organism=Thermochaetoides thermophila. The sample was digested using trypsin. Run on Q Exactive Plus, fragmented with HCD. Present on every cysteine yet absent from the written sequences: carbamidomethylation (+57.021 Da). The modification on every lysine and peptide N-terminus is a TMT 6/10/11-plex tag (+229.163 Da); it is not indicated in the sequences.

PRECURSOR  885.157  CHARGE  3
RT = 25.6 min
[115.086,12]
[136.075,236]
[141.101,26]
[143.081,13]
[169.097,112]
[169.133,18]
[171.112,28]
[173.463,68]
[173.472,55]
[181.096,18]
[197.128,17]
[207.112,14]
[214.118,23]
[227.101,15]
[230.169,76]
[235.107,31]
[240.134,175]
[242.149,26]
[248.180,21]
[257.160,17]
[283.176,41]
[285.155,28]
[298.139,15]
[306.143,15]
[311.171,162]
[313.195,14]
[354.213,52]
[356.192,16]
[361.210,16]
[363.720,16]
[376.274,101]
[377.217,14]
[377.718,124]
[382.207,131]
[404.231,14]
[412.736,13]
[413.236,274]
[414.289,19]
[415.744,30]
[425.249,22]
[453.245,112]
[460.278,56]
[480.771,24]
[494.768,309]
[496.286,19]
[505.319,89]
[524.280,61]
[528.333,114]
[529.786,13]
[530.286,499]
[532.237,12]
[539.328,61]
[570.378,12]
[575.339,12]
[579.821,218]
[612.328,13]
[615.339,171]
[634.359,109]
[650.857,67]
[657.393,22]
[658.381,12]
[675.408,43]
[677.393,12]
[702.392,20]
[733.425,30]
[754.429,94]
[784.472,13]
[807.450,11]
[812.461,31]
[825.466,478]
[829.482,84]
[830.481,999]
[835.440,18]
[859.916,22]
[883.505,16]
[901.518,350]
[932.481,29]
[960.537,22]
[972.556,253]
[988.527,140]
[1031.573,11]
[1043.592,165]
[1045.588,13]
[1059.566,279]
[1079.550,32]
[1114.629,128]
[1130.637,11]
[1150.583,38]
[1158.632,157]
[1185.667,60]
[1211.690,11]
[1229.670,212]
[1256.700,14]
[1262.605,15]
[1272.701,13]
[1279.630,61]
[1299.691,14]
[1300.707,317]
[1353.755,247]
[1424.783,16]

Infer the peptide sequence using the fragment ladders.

From precursor m/z 885.157 and charge 3+, the neutral mass comes to 2652.449 Da.

With water plus a proton (19.018) as the starting point, the y ladder from the C-terminus reads:
y1 376.274: +357.256 = K(+229.16)
y2 505.319: +129.045 = E
y3 634.359: +129.040 = E
y4 733.425: +99.066 = V
y5 830.481: +97.056 = P
y6 901.518: +71.037 = A
y7 972.556: +71.038 = A
y8 1043.592: +71.036 = A
y9 1114.629: +71.037 = A
y10 1185.667: +71.038 = A
y11 1256.700: +71.033 = A
y12 1353.755: +97.055 = P
y13 1424.783: +71.028 = A
Last y ion to MH+: 1228.67 = a stretch that the mass alone does not identify

b series, read from the N-terminus, starting from a proton (1.007):
b2 414.289: +413.282 = possibly A + L/I, after taking off the terminal +229.16 (order not shown)
b3 528.333: +114.044 = N
b5 754.429: +226.096 = possibly E + P (order not shown)
b6 825.466: +71.037 = A
b7 988.527: +163.061 = Y
b8 1059.566: +71.039 = A
b9 1158.632: +99.066 = V
b10 1229.670: +71.038 = A
b11 1300.707: +71.037 = A

The steps fix [413.282 Da]N[226.096 Da]AYAVAAPAAAAAAPVEEK, where a mass stands for residues that they leave open.

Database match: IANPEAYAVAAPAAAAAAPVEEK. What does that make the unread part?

413.282 Da is [TMT6plex]-IA, whose residues add up to 413.284.
226.096 Da is PE, whose residues add up to 226.095.
Calculated mass 2652.453 Da; observed 2652.449 Da.

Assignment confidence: 0.99
Annotation: [(115.086, "internal AA-CO"), (136.075, "Y immonium"), (141.101, "internal AP-CO"), (143.081, "internal AA"), (169.097, "internal AP"), (169.133, "internal PV-CO"), (171.112, "internal AV"), (197.128, "internal PV"), (207.112, "internal AY-CO"), (214.118, "internal AAA"), (227.101, "internal PE"), (230.169, "cleaved tag"), (235.107, "internal AY"), (240.134, "internal AAP"), (242.149, "internal AVA"), (285.155, "internal AAAA"), (298.139, "internal PEA"), (306.143, "internal AYA"), (311.171, "internal AAPA"), (376.274, "y1"), (382.207, "internal PAAAA"), (414.289, "b2"), (415.744, "y5^2"), (453.245, "internal PAAAAA"), (505.319, "y2"), (528.333, "b3"), (532.237, "internal PEAYA"), (634.359, "y3"), (733.425, "y4"), (754.429, "b5"), (807.450, "b6-H2O"), (825.466, "b6"), (830.481, "y5"), (883.505, "y6-H2O"), (901.518, "y6"), (960.537, "a7"), (972.556, "y7"), (988.527, "b7"), (1031.573, "a8"), (1043.592, "y8"), (1059.566, "b8"), (1114.629, "y9"), (1130.637, "a9"), (1158.632, "b9"), (1185.667, "y10"), (1229.670, "b10"), (1256.700, "y11"), (1300.707, "b11"), (1353.755, "y12"), (1424.783, "y13")]